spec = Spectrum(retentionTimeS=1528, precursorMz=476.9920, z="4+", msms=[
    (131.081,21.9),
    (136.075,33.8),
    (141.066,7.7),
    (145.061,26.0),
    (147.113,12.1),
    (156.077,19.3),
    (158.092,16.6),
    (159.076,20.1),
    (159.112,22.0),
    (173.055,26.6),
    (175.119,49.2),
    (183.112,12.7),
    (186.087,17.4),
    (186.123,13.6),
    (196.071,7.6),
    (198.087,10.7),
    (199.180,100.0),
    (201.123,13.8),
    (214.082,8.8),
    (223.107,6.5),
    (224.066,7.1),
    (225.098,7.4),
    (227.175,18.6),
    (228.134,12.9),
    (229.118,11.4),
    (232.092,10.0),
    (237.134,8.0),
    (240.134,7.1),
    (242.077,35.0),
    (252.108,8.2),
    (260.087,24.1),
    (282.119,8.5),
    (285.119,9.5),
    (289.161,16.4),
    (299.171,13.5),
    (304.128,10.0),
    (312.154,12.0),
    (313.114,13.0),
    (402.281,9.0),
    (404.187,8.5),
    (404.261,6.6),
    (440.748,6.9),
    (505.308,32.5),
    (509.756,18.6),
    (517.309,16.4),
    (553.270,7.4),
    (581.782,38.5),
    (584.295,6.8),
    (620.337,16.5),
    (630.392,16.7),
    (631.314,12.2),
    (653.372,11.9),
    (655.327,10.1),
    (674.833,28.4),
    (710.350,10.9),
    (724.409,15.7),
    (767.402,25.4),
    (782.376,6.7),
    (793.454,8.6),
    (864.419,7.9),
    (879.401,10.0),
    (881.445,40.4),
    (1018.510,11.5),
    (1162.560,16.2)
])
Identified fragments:
mz,ion
175.119,y(1) +R
404.261,y(3) +TK
505.308,y(4) +T
620.337,y(5) +D
767.402,y(6) +F
881.445,y(7) +N
1018.510,y(8) +H
509.756,y(8)++
553.270,y(9)++ +S
1162.560,y(10) +G
581.782,y(10)++
631.314,y(11)++ +V
674.833,y(12)++ +S
710.350,y(13)++ +A
782.376,y(15)++ +GS
227.175,b(2) +LL
158.092,y(1)-NH3
864.419,y(7)-NH3
199.180,a(2)
131.081,int. SA-CO
141.066,int. SA-H2O
145.061,int. GS
159.076,int. SA
173.055,int. DG
201.123,int. LD-CO
225.098,int. SH
229.118,int. LD
242.077,int. DGS-H2O
252.108,int. HN
260.087,int. DGS
282.119,int. GSH
Plausible peptides:
* LLDGSASVGSHNFDTTKR	high, 99%
Mods: none
Calculated mass: 1903.9388 Da
Share of listed intensity explained: 63%
Bonds covered: 14 of 17
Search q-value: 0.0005
From protein: Collagen alpha-1(VI) chain (COL6A1, P12109)
Measured neutral mass: 1903.939 Da
Specificity: one end was not made by the enzyme
Order not shown by the fragments: G4-S5, T16-K17

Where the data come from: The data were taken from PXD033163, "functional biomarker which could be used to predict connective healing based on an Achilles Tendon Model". Sample source (organism): Homo sapiens. Recorded for this sample: material: Achilles tendon biopsy; clinical group: acute Achilles tendon rupture; method: C18 nanoLC, Q Exactive HF, data-dependent HCD. Cleaved with trypsin. The experiment used HCD for fragmentation.